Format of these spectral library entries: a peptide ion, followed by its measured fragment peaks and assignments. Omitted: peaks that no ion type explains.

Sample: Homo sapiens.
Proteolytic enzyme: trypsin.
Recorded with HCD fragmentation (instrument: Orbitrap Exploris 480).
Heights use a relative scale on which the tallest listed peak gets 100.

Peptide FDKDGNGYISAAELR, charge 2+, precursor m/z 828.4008
120.080; 13 [imm. F] | 175.118; 16 [y1] | 235.106; 7 [a2] | 244.128; 16 [internal-DK] | 263.102; 7 [b2] | 288.201; 36 [y2]
391.198; 6 [b3] | 417.244; 12 [y3] | 488.207; 13 [b4-H2O] | 488.282; 14 [y4] | 506.222; 41 [b4] | 559.316; 19 [y5]
563.244; 12 [b5] | 646.348; 87 [y6] | 660.255; 8 [b6-NH3] | 677.287; 20 [b6] | 688.354; 8 [y13-H2O^2] | 688.840; 10 [y13-NH3^2]
697.354; 100 [y13^2] | 717.279; 5 [b7-NH3] | 734.300; 6 [b7] | 746.360; 7 [y14-NH3^2] | 754.864; 25 [y14^2] | 759.431; 69 [y7]
819.395; 46 [precursor-H2O^2] | 819.889; 89 [precursor-NH3^2] | 880.351; 10 [b8-NH3] | 897.369; 18 [b8] | 922.499; 27 [y8] | 979.518; 80 [y9]
993.424; 8 [b9-NH3] | 1010.455; 15 [b9] | 1093.562; 29 [y10] | 1133.542; 7 [y11-NH3] | 1150.581; 80 [y11] | 1248.578; 9 [y12-NH3]
1265.607; 89 [y12] | 1368.597; 10 [b13] | 1481.674; 5 [b14]
Probability: 0.99

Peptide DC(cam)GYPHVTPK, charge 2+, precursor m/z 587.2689
110.071; 21 [imm. H] | 129.102; 10 [y1-H2O] | 130.086; 5 [y1-NH3] | 136.075; 9 [imm. Y] | 147.112; 13 [y1] | 207.123; 4 [internal-PH-CO]
226.155; 5 [y2-H2O] | 235.118; 7 [internal-PH] | 244.165; 28 [y2] | 248.070; 10 [a2] | 276.064; 27 [b2] | 333.085; 47 [b3]
334.186; 5 [internal-PHV] | 339.700; 4 [y6^2] | 345.212; 21 [y3] | 435.234; 17 [internal-PHVT] | 444.283; 7 [y4] | 468.151; 15 [a4]
496.148; 4 [b4] | 529.756; 9 [y9^2] | 581.341; 7 [y5] | 660.386; 7 [y6-H2O] | 678.391; 100 [y6] | 730.259; 7 [b6]
829.321; 8 [b7] | 841.462; 8 [y7] | 898.476; 45 [y8] | 930.369; 11 [b8]
Probability: 0.99

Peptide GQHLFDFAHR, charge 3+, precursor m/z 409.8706
110.071; 75 [imm. H] | 120.080; 100 [imm. F] | 156.592; 17 [y2^2] | 169.060; 13 [b2-NH3] | 175.118; 62 [y1] | 192.109; 13 [y3^2]
265.644; 20 [y4^2] | 305.134; 11 [b3-H2O] | 312.177; 50 [y2] | 323.143; 22 [b3] | 348.177; 16 [y8^3] | 383.213; 59 [y3]
436.228; 40 [b4] | 513.245; 19 [y8-NH3^2] | 521.761; 14 [y8^2] | 530.280; 33 [y4] | 645.305; 24 [y5] | 698.321; 17 [b6]
792.369; 24 [y6] | 905.458; 10 [y7]
Probability: 0.99